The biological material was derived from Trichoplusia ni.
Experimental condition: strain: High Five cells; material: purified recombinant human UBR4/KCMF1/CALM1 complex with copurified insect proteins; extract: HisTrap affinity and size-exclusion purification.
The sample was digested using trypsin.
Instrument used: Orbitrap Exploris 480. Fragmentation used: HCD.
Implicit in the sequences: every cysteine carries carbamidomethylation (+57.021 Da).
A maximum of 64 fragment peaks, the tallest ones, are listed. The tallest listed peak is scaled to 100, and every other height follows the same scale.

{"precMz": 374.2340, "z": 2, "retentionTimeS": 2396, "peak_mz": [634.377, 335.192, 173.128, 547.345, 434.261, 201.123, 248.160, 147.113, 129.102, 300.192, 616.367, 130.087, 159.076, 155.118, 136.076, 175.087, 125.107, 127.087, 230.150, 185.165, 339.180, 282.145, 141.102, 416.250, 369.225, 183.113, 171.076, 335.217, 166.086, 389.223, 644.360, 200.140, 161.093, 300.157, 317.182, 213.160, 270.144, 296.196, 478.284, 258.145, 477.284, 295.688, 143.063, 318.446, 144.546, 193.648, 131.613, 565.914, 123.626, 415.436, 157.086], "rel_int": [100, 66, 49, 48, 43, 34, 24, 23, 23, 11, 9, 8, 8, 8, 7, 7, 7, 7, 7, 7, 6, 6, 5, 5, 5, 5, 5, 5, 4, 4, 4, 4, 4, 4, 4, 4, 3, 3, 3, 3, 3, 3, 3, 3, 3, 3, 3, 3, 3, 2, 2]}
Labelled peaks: 129.102 y1-H2O, 130.087 y1-NH3, 147.113 y1, 173.128 a2, 183.113 b2-H2O, 185.165 internal IV-CO, 201.123 b2, 213.160 internal IV, 230.150 y2-H2O, 248.160 y2, 296.196 b3-H2O, 300.192 internal SIV, 317.182 y3-H2O, 335.192 y3, 416.250 y4-H2O, 434.261 y4, 547.345 y5, 616.367 y6-H2O, 634.377 y6
Proposed sequence: LSIVSTK (98%)
PTMs: none | Calculated mass: 746.4538 Da | Precursor error: -0.5 ppm | Share of listed intensity explained: 77% | Cleavages seen: 6 of 6 | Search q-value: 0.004 | Organism: Trichoplusia ni | Order not shown by the fragments: none